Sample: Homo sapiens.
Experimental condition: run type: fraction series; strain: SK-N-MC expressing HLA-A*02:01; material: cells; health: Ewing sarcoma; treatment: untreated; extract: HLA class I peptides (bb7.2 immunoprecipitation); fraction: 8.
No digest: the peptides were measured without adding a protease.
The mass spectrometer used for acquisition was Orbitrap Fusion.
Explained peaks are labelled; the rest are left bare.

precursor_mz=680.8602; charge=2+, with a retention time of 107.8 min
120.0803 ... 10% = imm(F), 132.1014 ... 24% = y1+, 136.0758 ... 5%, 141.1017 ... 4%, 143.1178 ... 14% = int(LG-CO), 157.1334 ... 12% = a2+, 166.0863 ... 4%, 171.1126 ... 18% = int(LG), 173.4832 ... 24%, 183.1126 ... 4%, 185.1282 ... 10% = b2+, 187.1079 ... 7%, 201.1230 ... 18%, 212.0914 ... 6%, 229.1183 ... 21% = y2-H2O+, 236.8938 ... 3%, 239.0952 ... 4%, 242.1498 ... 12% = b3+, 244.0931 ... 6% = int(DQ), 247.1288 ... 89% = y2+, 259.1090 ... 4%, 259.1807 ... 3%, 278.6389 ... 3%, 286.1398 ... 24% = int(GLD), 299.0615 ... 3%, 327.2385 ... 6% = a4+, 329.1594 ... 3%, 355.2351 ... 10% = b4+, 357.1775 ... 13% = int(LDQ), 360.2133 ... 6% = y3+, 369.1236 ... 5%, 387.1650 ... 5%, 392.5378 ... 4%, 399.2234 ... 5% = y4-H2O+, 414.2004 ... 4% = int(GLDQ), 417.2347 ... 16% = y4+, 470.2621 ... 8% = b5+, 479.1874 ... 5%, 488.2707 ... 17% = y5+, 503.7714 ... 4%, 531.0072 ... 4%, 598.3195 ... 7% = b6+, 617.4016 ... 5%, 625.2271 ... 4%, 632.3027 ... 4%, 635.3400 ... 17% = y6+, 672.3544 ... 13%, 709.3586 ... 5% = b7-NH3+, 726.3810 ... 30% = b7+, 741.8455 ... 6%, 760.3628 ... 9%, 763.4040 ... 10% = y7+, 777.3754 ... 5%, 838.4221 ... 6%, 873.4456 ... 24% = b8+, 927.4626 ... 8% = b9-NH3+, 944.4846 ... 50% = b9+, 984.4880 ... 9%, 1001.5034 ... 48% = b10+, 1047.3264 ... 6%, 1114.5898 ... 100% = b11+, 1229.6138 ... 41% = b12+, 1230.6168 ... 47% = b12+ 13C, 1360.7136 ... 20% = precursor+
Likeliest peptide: ALGLDQQFAGLDL
How sure: 99%
Modified residues: none
Error: +1.8 ppm
Backbone bonds with an ion: 11 of 12
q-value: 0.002
Protein: ATP-dependent RNA helicase DDX3X (DDX3X, O00571)
Location: 9-21
Precursor neutral mass: 1359.706 Da
Residues the ladder does not order: A1-L2